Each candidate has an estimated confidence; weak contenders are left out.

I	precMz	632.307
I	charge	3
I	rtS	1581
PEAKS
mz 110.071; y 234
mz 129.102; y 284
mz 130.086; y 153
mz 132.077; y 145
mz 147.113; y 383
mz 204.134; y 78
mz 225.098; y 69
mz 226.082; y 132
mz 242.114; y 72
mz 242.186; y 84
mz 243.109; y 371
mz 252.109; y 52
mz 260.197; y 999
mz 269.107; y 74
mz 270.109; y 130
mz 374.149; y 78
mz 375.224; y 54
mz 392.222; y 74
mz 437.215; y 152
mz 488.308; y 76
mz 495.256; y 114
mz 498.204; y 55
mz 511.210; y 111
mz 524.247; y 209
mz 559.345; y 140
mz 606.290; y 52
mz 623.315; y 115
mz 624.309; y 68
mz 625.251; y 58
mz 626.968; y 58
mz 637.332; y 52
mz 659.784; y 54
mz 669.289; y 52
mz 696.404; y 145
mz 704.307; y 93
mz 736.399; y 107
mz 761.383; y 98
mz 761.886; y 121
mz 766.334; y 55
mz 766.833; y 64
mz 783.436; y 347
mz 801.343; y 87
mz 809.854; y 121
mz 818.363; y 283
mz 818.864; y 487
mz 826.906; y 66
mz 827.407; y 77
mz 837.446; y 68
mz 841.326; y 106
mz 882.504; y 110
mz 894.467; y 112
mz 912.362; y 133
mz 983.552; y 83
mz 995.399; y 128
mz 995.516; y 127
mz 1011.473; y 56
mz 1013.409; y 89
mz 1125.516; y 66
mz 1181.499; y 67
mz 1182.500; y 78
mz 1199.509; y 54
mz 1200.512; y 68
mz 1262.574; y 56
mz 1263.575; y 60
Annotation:
y1 +K	147.113
y2 +I	260.197
y3 +D	375.224
y4 +L	488.308
y5 +A	559.345
y6 +H	696.404
y7 +S	783.436
y7(2+)	392.222
y8 +V	882.504
y9 +T	983.552
y14(2+)	761.383
y15(2+) +M	826.906
b2 +NQ	243.109
b3 +M	374.149
b4 +H	511.210
b5 +N	625.251
b7 +SE	841.326
b8 +A	912.362
b9 +T	1013.409
b11 +VS	1199.509
b13(2+) +HA	704.307
b15(2+) +LD	818.363
y1-H2O	129.102
y1-NH3	130.086
y2-H2O	242.186
b2-H2O	225.098
b2-NH3	226.082
b9-H2O	995.399
b9-H2O(2+)	498.204
b11-H2O	1181.499
b12-H2O(2+)	659.784
b15-NH3(2+)	809.854
internal HN	252.109
internal MH	269.107
internal HALD	437.215
imm. H	110.071
y14(2+) 13C	761.886
b15(2+) 13C	818.864
y15(2+) 13C	827.407
b11-H2O 13C	1182.500
b11 13C	1200.512
Top candidate: NQMHNSEATVSHALDIK (99%)
Modified residues: none; Chemical formula: C78H127N25O28S; Monoisotopic mass: 1893.9003 Da; Intensity explained: 76%; Cleavages seen: 14 of 16; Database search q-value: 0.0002; Peptide ends: one end was not made by the enzyme; Stretches of unproven order: N1-Q2, S6-E7

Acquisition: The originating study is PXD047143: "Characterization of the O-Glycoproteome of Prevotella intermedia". The sample material stems from Prevotella intermedia ATCC 25611 = DSM 20706. Sample details: strain: ATCC 25611. enzyme=trypsin. Instrument = Orbitrap Fusion Lumos.